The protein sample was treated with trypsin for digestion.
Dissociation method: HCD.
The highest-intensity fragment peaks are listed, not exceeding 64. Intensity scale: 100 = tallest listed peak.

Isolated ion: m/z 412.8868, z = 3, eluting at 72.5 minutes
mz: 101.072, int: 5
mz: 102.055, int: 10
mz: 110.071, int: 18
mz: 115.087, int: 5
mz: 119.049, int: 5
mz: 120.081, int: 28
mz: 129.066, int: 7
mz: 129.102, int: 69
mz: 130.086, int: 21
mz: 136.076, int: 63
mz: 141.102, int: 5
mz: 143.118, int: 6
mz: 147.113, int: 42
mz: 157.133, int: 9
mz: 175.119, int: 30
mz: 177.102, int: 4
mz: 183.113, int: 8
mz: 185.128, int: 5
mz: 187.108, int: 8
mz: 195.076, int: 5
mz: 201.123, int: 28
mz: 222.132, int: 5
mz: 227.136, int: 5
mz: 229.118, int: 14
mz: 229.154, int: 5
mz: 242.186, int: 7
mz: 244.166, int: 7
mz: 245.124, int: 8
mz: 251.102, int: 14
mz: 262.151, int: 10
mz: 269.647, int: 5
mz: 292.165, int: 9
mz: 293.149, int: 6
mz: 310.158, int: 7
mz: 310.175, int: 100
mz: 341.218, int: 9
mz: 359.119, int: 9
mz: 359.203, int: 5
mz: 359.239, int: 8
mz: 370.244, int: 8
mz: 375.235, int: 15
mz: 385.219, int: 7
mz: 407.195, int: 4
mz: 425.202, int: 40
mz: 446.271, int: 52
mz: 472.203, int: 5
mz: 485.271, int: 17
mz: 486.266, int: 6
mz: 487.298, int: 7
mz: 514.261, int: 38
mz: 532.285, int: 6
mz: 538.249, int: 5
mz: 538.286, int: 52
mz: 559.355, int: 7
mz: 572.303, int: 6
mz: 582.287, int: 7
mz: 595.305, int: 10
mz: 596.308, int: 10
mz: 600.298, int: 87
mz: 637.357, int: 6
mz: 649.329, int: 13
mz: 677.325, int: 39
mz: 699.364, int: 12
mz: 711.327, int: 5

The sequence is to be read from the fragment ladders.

The precursor has m/z 412.8868 and charge 3+, which gives a neutral mass of 1235.639 Da.

From the C-terminus, the y series, with water plus one proton (19.018) as its origin:
y1 147.113: +128.095 = K
y2 310.175: +163.062 = Y
y3 425.202: +115.027 = D
y4 538.286: +113.084 = L/I
y5 637.357: +99.071 = V
The whole peptide (MH+) lies 599.29 above the last y ion, matching an unassigned stretch

Start at 1.007 (a proton) and follow the b series from the N-terminus:
b2 242.186: +241.179 = a mass that would fit K + L/I
b ion 370.244: +128.058 = a mass that would fit Q, or A + G
b ion 485.271: +115.027 = D
b ion 600.298: +115.027 = D
b ion 699.364: +99.066 = V

That gives [241.179 Da][128.058 Da]DDVLDYK; these steps do not settle the rest. Any L could be I.

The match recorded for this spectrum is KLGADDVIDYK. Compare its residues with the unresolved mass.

Gap 241.179 -> KL (241.179)
Gap 128.058 -> GA (128.059)
The peptide's calculated mass is 1235.640 Da.

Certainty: near certain, 99%
Peak identities: 101.072: internal GA-CO, 129.066: internal GA, 129.102: y1-H2O, 130.086: y1-NH3, 136.076: Y immonium, 141.102: b3-H2O++, 147.113: y1, 201.123: internal ID-CO, 229.118: internal ID, 242.186: b2, 269.647: y4++, 292.165: y2-H2O, 293.149: y2-NH3, 310.175: y2, 359.119: internal GADD, 370.244: b4, 407.195: y3-H2O, 425.202: y3, 485.271: b5, 538.286: y4, 572.303: a6, 582.287: b6-H2O, 600.298: b6, 637.357: y5, 699.364: b7